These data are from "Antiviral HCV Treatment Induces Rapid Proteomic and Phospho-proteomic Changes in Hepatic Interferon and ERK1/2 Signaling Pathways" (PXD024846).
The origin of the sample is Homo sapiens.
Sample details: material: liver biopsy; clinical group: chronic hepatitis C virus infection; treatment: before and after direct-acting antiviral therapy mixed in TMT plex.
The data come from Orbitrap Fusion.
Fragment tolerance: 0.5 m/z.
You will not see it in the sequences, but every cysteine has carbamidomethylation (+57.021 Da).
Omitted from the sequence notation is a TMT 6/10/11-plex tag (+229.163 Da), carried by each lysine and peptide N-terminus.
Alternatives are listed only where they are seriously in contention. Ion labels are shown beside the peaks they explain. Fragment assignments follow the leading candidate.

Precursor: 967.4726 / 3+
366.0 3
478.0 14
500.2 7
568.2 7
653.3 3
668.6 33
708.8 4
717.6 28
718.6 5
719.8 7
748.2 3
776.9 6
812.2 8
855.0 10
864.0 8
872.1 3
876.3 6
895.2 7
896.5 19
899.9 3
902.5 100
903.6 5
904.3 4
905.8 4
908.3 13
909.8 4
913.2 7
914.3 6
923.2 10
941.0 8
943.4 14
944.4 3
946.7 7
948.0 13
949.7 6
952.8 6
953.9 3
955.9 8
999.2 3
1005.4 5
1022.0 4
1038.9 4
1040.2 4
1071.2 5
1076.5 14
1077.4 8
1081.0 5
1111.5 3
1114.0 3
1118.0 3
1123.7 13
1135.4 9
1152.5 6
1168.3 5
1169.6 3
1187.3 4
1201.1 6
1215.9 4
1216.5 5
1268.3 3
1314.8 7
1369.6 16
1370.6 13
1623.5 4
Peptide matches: no peptide assigned
Observed mass: 2899.396 Da